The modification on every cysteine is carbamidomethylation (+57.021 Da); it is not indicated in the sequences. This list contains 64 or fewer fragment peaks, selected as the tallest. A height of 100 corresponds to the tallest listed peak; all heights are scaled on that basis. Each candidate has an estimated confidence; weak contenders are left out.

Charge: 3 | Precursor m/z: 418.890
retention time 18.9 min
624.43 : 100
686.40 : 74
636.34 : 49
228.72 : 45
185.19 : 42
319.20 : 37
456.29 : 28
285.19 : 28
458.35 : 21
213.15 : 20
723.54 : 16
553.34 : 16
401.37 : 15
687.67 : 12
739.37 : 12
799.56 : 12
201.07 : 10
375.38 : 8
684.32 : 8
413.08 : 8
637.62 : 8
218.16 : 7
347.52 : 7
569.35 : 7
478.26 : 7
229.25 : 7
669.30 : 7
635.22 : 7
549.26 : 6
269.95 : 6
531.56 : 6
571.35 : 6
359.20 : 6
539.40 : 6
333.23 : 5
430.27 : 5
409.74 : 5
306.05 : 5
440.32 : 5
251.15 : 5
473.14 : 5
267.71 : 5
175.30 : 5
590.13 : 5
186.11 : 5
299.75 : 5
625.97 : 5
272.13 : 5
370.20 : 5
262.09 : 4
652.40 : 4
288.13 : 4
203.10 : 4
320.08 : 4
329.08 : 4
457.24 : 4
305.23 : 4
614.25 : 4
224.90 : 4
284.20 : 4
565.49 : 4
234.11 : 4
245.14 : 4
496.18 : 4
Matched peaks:
mz,ion
686.40,b6
228.72,y4(2+)
319.20,y3
456.29,y4
285.19,y5(2+)
458.35,b4
553.34,b5-18
799.56,b7
684.32,y6
569.35,y5
571.35,b5
359.20,b3
272.13,b2
457.24,y4 iso1
245.14,y2-17
Candidate: RDSVLDIHGSR (99%)
Molecular formula: C51H87N19O18
Monoisotopic mass: 1253.6476 Da
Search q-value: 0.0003
From protein: 182 kDa tankyrase-1-binding protein (Tnks1bp1, P58871)
Measured neutral mass: 1253.648 Da
Order taken from the database: R1-D2, G9-R11

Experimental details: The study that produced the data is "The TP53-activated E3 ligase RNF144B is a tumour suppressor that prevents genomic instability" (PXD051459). Organism of origin: Mus musculus. Sample details: material: oncogene-expressing (E1A, HRas G12V) mouse embryonic fibroblasts; genotype: control shRNA (Renilla); medium: DMEM with 10% FBS. Digest: trypsin. Which instrument and fragmentation? Orbitrap Eclipse and HCD. Fragments were measured at unit resolution, so match them within 0.5 m/z.